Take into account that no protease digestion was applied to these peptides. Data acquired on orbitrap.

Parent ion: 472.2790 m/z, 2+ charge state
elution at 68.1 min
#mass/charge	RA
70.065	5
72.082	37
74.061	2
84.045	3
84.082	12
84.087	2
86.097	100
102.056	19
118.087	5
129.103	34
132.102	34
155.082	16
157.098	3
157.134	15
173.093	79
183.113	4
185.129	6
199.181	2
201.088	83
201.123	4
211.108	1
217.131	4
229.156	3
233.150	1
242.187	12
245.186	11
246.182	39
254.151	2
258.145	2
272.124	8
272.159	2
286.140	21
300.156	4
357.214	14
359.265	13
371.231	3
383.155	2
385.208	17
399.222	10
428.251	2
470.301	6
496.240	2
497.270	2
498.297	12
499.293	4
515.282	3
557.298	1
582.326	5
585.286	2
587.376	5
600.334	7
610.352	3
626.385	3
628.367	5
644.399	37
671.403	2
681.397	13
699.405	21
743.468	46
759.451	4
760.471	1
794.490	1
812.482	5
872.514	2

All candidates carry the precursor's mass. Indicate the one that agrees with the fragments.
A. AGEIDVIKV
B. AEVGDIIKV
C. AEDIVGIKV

(B)
b and y ions matched to peaks: 5 for A, 10 for B and 7 for C.

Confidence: 99%
Peak annotations:
118.087 y1
246.182 y2
359.265 y3
587.376 y5
644.399 y6
743.468 y7
872.514 y8
201.088 b2
300.156 b3
585.286 b6
229.156 y2-NH3
626.385 y6-H2O
173.093 a2
272.159 a3
557.298 a6
129.103 internal-VG-CO
157.098 internal-VG
242.187 internal-IK
272.124 internal-VGD
286.140 internal-EVG
385.208 internal-VGDI
399.222 internal-GDII
470.301 internal-DIIK
72.082 immonium V
84.045 immonium E-H2O
84.082 immonium K-NH3
86.097 immonium L/I
102.056 immonium E